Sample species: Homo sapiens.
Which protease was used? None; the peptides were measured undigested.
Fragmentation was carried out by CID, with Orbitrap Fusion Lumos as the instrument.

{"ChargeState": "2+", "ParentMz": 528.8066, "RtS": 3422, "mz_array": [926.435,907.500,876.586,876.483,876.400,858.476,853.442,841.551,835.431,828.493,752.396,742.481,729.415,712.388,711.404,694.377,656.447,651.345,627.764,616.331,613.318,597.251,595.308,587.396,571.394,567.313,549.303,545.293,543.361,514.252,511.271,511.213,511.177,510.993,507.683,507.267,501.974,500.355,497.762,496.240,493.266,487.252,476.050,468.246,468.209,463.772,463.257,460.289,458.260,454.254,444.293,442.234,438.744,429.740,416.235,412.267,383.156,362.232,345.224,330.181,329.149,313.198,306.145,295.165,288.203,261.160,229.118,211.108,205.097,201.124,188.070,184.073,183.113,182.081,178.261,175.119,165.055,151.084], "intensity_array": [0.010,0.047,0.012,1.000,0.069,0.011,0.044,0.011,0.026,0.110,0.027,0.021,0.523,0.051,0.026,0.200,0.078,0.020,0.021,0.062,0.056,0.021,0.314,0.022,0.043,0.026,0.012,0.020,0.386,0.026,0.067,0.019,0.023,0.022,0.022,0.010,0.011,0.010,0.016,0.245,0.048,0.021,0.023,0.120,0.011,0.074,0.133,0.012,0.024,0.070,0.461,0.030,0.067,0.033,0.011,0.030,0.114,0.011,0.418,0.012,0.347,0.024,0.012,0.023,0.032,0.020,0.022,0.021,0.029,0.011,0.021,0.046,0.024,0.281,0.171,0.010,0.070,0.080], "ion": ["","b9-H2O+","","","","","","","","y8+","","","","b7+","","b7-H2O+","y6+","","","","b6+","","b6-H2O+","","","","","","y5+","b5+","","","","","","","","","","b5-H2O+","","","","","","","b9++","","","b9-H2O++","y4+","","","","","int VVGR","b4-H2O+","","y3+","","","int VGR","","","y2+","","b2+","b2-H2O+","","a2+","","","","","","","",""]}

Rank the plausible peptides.
EVGDIVVGRI
Match confidence: 0.99
Another precursor seems to contribute: KTLDSALFY/2 at m/z 529.28, with 182.08 is y1+, 329.15 is y2+, 442.23 is y3+, 458.26 is b4+, 545.29 is b5+, 616.33 is b6+, 729.42 is b7+, 876.48 is b8+